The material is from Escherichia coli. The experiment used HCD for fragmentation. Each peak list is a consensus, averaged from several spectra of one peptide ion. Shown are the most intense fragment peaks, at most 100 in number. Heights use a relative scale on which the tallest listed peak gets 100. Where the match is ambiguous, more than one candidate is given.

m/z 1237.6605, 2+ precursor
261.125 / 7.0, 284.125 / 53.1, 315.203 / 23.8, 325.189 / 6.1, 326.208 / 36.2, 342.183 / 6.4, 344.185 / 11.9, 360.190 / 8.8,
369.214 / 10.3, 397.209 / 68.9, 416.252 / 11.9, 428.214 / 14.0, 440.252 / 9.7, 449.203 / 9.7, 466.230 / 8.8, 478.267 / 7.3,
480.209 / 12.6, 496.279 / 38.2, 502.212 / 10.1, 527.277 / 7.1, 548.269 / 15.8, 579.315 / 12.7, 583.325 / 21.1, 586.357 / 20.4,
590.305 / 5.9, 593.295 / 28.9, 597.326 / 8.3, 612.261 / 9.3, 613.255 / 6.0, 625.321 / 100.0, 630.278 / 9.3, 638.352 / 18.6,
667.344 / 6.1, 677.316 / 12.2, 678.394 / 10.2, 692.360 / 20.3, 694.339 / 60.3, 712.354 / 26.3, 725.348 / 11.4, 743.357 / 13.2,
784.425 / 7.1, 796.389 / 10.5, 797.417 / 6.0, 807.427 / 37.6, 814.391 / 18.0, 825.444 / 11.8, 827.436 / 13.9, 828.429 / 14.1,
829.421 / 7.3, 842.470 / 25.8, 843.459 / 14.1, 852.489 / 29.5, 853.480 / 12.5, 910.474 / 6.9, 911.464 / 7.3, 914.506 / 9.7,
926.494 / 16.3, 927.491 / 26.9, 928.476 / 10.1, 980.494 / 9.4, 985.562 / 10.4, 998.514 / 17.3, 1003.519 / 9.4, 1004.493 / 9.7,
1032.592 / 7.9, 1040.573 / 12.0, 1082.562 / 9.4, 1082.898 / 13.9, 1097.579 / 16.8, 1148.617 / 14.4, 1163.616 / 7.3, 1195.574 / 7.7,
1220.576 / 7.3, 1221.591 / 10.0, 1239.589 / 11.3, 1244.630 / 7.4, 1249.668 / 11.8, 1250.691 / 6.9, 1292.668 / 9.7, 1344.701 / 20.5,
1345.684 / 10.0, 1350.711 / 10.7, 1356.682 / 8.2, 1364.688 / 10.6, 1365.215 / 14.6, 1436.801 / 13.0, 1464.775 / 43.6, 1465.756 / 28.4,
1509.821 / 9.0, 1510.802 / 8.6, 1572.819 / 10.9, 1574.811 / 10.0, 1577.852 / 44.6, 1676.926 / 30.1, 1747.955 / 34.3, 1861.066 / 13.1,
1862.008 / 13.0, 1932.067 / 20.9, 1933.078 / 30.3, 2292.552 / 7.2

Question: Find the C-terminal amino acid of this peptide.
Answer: K = lysine.

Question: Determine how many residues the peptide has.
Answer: 24 amino acid residues.

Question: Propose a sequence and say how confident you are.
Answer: DDAQIALAVINTTYASQIGLTPAK
Match probability: 0.99

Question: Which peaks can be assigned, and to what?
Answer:
| m/z | ion |
|---|---|
| 315.203 | y3 |
| 416.252 | y4 |
| 586.357 | y6 |
| 914.506 | y9 |
| 985.562 | y10 |
| 1148.617 | y11 |
| 1249.668 | y12 |
| 625.321 | y12²⁺ |
| 1350.711 | y13 |
| 1464.775 | y14 |
| 1577.852 | y15 |
| 1676.926 | y16 |
| 1747.955 | y17 |
| 1861.066 | y18 |
| 1932.067 | y19 |
| 667.344 | y13-NH3²⁺ |
| 369.214 | int(GLTP) |
| 428.214 | int(DAQI) |
| 480.209 | int(NTTY) |
| 1250.691 | y12 M+1 |
| 1465.756 | y14 M+1 |
| 1933.078 | y19 M+1 |